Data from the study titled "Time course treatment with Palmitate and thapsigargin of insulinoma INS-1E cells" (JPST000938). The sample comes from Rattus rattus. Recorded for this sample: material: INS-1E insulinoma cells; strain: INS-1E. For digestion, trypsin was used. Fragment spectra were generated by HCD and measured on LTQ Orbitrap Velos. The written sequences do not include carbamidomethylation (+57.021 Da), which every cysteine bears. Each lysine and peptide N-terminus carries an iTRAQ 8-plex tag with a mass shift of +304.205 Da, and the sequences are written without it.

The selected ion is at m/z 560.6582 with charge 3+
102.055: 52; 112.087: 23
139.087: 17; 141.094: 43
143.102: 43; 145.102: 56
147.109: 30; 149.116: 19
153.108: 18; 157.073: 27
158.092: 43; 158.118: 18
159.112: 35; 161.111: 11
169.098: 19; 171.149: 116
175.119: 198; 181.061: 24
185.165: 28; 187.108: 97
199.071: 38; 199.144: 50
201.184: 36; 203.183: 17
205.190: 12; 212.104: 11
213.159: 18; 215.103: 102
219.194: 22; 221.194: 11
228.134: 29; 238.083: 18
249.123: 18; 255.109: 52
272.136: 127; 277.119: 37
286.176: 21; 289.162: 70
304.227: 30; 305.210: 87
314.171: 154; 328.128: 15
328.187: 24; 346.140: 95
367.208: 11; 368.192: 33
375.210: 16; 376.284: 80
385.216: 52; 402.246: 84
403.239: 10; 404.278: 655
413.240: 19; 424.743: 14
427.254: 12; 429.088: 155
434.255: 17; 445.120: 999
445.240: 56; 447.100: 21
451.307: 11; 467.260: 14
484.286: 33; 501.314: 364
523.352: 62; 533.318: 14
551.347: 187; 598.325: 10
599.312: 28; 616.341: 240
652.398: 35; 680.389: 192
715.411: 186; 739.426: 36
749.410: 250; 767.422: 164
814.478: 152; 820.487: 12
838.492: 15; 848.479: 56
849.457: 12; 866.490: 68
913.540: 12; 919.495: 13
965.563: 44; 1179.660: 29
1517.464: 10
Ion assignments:
175.119 → y1 +R
289.162 → y2 +N
402.246 → y3 +L
501.314 → y4 +V
616.341 → y5 +D
715.411 → y6 +V
814.478 → y7 +V
913.540 → y8 +V
404.278 → b1 +V
551.347 → b2 +F
680.389 → b3 +E
767.422 → b4 +S
866.490 → b5 +V
965.563 → b6 +V
1179.660 → b8 +VD
158.092 → y1-NH3
272.136 → y2-NH3
385.216 → y3-NH3
484.286 → y4-NH3
598.325 → y5-H2O
599.312 → y5-NH3
749.410 → b4-H2O
848.479 → b5-H2O
376.284 → a1
523.352 → a2
652.398 → a3
739.426 → a4
838.492 → a5
159.112 → int SV-CO
169.098 → int SV-H2O
171.149 → int VV-CO
185.165 → int VL-CO
187.108 → int SV
199.144 → int VV
213.159 → int VL
215.103 → int VD
228.134 → int LN
249.123 → int FE-CO
277.119 → int FE
286.176 → int SVV
314.171 → int VVD
328.187 → int DVL
413.240 → int VVVD
427.254 → int VDVL
102.055 → imm(E)
112.087 → imm(R-NH3)
305.210 → tag ion
Proposed sequence: VFESVVVDVLNR (99%)
Elemental formula: C69[13C]7H126N19[15N]O22; Error: -2.0 ppm; Intensity explained: 68%; Backbone bonds with an ion: 11 of 11; Order not shown by the fragments: none